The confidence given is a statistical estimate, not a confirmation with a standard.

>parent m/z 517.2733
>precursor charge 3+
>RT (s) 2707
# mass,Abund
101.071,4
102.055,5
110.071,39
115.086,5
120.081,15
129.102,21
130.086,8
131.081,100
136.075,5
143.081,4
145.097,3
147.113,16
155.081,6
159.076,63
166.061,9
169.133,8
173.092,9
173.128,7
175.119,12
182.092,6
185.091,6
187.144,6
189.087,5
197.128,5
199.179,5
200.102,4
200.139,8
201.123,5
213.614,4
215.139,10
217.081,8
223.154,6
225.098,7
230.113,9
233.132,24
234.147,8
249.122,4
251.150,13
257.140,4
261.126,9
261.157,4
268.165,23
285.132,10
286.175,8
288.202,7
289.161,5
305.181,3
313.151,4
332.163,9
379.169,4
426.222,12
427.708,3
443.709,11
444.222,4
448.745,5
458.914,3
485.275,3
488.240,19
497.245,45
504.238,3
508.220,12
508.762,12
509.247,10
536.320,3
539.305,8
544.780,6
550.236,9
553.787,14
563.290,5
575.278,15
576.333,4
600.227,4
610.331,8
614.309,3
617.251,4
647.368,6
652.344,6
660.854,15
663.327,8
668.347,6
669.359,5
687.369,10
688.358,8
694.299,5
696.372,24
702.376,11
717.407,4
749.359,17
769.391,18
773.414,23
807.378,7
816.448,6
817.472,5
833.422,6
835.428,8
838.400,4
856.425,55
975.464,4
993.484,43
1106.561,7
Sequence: SAATLIHSTELHNR (confident)
Modified residues: none
Formula: C65H108N22O22
Monoisotopic mass: 1548.8009 Da
Bond coverage: 12 of 13
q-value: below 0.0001
Measured neutral mass: 1548.798 Da
Stretches of unproven order: S1-A2
Peak identities: immonium E (102.055) | immonium H (110.071) | int. AA-28 (115.086) | a2 (131.081) | int. AA (143.081) | int. AT-28 (145.097) | int. AT-18 (155.081) | b2 (159.076) | int. AT (173.092) | y1 (175.119) | int. TL-28 (187.144) | int. ST (189.087) | int. TL-18 (197.128) | y3(2+) (213.614) | int. TL (215.139) | int. IH-28 (223.154) | int. HS (225.098) | b3 (230.113) | int. IH (251.150) | int. ATL-18 (268.165) | int. ATL (286.175) | y2 (289.161) | b4-18 (313.151) | y3 (426.222) | y8-18(2+) (488.240) | y8(2+) (497.245) | y4 (539.305) | y9-18(2+) (544.780) | y9(2+) (553.787) | y10(2+) (610.331) | y11-17(2+) (652.344) | y11(2+) (660.854) | y5 (668.347) | y12-18(2+) (687.369) | y12(2+) (696.372) | y6 (769.391) | y7 (856.425) | y8 (993.484) | y9 (1106.561)

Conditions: The protease used was trypsin. Peptide fragmentation: HCD.